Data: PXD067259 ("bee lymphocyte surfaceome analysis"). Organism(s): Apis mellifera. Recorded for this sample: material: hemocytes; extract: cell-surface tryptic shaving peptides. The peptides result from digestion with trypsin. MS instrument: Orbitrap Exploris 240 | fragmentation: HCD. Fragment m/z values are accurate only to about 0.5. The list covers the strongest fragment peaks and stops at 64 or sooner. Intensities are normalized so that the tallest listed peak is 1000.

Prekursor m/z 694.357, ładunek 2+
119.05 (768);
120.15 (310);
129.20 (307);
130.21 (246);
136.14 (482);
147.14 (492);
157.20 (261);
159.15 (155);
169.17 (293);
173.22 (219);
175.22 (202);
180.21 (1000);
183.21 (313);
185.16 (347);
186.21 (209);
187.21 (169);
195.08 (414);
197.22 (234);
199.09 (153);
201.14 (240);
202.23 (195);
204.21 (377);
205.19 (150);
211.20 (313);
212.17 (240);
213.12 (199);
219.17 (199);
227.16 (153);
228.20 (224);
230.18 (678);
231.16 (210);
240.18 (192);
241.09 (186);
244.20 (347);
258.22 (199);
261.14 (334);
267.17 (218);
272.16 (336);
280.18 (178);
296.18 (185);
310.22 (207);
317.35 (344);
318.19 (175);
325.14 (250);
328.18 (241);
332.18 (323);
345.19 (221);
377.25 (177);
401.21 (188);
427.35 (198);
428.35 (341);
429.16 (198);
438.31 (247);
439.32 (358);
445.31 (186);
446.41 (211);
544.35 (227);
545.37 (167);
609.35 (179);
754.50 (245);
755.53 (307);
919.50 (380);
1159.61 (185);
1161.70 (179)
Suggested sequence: TQDSSDPIVQIGK (0.99)
Calculated monoisotopic mass: 1386.6991 Da
Intensity explained: 20%
Source protein: Nuclear pore glycoprotein p62 isoform X1 (LOC409734, A0A7M7H2J8)
Location: 393-405
Stretches of unproven order: T1-Q2, S4-D6, P7-I8
Peak identities:
147.14	y1
204.21	y2
317.35	y3
445.31	y4
544.35	y5
754.50	y7
230.18	b2
345.19	b3
129.20	y1-H2O
427.35	y4-H2O
328.18	b3-NH3